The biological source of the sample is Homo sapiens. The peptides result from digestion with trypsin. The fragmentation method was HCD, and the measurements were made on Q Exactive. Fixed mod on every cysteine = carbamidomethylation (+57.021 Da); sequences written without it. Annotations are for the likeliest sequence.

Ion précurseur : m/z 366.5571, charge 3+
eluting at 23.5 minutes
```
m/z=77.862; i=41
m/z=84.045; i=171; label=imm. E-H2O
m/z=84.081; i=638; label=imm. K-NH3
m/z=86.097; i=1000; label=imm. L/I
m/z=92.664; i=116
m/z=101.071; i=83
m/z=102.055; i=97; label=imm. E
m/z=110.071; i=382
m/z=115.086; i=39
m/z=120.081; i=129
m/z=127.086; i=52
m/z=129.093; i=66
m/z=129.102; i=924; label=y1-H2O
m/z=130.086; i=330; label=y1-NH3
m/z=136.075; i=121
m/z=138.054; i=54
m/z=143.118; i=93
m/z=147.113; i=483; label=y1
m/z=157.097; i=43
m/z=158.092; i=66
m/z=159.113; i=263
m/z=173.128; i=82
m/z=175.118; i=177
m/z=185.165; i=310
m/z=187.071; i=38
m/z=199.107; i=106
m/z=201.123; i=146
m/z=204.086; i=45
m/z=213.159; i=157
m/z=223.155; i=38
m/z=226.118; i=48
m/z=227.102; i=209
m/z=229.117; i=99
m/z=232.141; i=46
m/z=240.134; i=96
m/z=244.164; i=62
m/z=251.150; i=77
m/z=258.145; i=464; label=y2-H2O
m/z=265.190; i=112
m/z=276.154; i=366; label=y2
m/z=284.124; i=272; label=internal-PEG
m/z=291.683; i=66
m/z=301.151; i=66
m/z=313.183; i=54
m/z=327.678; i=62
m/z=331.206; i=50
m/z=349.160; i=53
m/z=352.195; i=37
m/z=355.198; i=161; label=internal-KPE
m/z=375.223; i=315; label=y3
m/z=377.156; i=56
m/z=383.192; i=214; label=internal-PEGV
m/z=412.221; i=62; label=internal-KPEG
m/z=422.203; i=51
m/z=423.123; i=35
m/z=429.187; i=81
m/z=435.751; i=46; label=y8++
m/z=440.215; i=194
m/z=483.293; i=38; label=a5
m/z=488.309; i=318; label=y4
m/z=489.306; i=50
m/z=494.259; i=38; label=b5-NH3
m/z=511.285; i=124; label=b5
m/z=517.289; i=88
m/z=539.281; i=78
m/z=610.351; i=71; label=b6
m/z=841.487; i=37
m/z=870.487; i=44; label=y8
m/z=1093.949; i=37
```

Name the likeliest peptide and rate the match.
#1 VKPEGVLVEK, 99%